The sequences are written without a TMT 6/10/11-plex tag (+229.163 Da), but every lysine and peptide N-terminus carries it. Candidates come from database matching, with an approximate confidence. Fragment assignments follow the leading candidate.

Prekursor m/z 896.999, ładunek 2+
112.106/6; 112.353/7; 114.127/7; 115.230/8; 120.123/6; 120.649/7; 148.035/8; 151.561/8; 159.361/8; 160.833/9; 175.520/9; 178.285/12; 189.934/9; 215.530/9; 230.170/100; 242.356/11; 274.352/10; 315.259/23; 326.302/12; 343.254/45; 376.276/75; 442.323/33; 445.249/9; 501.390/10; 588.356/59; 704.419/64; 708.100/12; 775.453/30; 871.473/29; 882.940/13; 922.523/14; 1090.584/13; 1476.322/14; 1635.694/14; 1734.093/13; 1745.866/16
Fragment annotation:
mz,ion
376.276,y(1)
588.356,y(3)
871.473,y(6)
343.254,b(1)
442.323,b(2)
704.419,b(4)
775.453,b(5)
922.523,b(6)
315.259,a(1)
230.170,cleaved tag
ID: IVFDAFPGEPDK [confident, 99%]
Molecular formula: C79[13C]8H131N15[15N]2O23
Share of listed intensity explained: 65%
Protein match: Aminoacyl tRNA synthetase complex interacting multifunctional protein 1 (AIMP1, A0A8C0TB88)
Position in protein: 260-271

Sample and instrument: The sample material stems from Canis lupus familiaris. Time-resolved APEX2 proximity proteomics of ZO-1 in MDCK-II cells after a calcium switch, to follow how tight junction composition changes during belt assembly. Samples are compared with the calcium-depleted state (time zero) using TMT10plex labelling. Experimental condition: strain: MDCK-II. Peptides were produced with trypsin as the protease. Mass spectrometer: Orbitrap Fusion Lumos.